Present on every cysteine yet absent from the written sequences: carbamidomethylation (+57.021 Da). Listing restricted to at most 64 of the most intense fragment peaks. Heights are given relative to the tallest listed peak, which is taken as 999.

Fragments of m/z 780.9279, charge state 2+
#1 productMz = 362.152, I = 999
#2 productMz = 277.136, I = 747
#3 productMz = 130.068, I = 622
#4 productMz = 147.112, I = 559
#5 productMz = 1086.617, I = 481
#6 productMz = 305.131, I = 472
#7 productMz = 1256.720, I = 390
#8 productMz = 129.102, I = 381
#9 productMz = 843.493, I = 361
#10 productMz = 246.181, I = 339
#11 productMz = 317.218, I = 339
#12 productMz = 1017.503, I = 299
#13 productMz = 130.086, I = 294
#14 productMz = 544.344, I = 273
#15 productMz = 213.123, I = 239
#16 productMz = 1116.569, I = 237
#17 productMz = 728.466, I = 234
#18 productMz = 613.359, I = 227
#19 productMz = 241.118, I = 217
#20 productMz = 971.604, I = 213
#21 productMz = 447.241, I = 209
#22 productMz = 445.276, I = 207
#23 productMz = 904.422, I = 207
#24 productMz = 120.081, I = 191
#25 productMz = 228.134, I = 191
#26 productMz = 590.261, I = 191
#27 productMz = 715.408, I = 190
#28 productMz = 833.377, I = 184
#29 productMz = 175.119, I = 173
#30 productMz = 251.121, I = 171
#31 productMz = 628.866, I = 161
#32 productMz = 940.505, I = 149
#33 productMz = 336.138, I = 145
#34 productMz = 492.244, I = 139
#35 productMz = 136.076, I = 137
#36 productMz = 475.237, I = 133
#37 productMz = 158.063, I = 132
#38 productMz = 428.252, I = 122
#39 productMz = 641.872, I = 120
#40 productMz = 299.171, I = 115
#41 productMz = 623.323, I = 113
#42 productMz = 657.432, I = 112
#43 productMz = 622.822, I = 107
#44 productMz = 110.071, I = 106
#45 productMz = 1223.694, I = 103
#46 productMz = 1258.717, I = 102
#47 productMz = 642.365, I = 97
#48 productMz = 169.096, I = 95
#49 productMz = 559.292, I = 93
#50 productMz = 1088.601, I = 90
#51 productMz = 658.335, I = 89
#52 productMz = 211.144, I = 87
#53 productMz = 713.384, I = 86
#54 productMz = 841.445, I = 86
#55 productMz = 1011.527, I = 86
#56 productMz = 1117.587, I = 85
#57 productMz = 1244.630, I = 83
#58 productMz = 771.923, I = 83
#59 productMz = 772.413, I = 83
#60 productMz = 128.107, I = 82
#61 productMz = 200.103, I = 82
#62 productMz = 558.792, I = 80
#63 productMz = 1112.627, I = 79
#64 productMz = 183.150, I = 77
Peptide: [+26.0157]-MFGIDKDAIVQAVK (75%)
Measured neutral mass: 1559.841 Da
Identified fragments:
147.112 → y1
246.181 → y2
317.218 → y3
445.276 → y4
544.344 → y5
657.432 → y6
728.466 → y7
843.493 → y8
1086.617 → y10
1256.720 → y12
628.866 → y12^2+
158.063 → b1
305.131 → b2
362.152 → b3
475.237 → b4
590.261 → b5
833.377 → b7
904.422 → b8
1017.503 → b9
1116.569 → b10
558.792 → b10^2+
1244.630 → b11
622.822 → b11^2+
658.335 → b12^2+
129.102 → y1-H2O
130.086 → y1-NH3
428.252 → y4-NH3
130.068 → a1
277.136 → a2
447.241 → a4
771.923 → p-H2O^2+
772.413 → p-NH3^2+
200.103 → internal QA
228.134 → internal VQ
299.171 → internal VQA
120.081 → imm. F
559.292 → b10^2+ 13C
623.323 → b11^2+ 13C

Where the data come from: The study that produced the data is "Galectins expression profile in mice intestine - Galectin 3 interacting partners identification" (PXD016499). The analysed material came from Mus musculus. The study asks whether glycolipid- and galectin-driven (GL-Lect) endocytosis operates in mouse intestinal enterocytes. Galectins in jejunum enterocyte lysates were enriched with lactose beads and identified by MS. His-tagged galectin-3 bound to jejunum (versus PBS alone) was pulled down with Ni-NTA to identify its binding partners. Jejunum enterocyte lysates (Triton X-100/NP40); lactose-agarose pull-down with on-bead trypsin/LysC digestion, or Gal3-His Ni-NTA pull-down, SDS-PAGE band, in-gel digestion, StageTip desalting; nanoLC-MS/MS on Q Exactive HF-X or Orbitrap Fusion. Sample details: strain: C57BL/6; material: jejunum enterocytes. Protease: trypsin. The peptide ions were fragmented by HCD.